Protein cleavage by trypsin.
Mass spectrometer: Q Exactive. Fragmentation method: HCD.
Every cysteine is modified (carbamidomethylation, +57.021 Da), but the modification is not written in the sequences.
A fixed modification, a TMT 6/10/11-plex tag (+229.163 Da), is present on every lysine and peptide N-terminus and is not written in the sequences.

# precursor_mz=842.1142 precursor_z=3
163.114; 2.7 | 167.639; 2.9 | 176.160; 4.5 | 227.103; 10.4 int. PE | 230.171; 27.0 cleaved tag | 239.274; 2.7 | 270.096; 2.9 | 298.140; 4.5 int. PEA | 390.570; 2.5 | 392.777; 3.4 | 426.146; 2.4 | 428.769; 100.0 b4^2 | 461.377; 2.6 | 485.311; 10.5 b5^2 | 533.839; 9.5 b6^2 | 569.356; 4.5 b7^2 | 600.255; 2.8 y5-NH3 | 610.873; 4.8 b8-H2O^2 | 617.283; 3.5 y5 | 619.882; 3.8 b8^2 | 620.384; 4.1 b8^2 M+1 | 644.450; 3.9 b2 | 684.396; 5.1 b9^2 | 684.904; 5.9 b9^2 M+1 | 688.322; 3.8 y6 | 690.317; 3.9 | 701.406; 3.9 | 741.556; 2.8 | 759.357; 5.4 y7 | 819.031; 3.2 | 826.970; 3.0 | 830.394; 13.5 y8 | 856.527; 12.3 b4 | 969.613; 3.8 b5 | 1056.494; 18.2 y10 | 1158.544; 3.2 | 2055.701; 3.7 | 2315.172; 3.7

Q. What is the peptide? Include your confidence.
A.
- GKPDLPATETPEAAAGPCQR [very high, 99%]

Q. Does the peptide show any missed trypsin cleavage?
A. None were missed.

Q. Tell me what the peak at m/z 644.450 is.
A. m/z 644.450 is due to b2, that is, the first 2 residues (GK), charge 1+.